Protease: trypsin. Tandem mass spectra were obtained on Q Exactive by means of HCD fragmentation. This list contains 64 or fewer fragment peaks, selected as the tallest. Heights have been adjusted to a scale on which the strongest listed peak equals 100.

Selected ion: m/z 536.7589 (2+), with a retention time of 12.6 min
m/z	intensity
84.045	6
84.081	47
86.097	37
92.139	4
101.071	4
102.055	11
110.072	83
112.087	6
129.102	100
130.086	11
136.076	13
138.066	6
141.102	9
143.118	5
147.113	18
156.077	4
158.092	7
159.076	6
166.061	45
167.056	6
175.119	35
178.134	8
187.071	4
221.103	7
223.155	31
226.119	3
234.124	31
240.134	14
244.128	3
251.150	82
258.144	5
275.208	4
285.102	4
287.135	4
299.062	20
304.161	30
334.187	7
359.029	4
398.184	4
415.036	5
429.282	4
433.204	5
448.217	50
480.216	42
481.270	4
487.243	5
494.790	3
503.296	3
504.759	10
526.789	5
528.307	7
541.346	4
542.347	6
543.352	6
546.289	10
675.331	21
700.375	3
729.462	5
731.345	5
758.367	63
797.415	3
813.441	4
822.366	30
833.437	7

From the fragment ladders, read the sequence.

The 2+ precursor ion, m/z 536.7589, has neutral mass 1071.503 Da.

y ladder, read from the C-terminal end, beginning with water plus a proton (19.018):
y1 175.119: +156.101 = R
y2 304.161: +129.042 = E
y3 433.204: +129.043 = E
y4 546.289: +113.085 = L/I
y5 675.331: +129.042 = E
y6 822.366: +147.035 = M(+15.99)
Taking the last y ion from MH+ leaves 250.14 = a gap that fits H + L/I (order open)

With a proton (1.007) as the starting point, the b ladder from the N-terminus reads:
b2 251.150: +250.143 = a gap that fits H + L/I (order open)
b3 398.184: +147.034 = M(+15.99)

Partial sequence: <250.143>M(ox)ELEER. Leu and Ile weigh the same, so both are written L.

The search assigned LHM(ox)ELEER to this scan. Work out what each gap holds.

250.143: LH, 250.143 by calculation
Its calculated mass is 1071.502 Da, and the precursor gives 1071.503.

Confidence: 99%
Ions assigned: immonium E-H2O = 84.045; immonium L/I = 86.097; immonium E = 102.055; immonium H = 110.072; immonium R-NH3 = 112.087; y(1)-NH3 = 158.092; y(1) = 175.119; a(2) = 223.155; b(2) = 251.150; internal-HM(ox) = 285.102; y(2)-NH3 = 287.135; y(2) = 304.161; b(3)-CH4SO = 334.187; b(3) = 398.184; y(3) = 433.204; y(7)-CH4SO^2 = 448.217; y(7)^2 = 480.216; precursor-CH4SO^2 = 504.759; y(4) = 546.289; y(5) = 675.331; y(6)-CH4SO = 758.367; y(6) = 822.366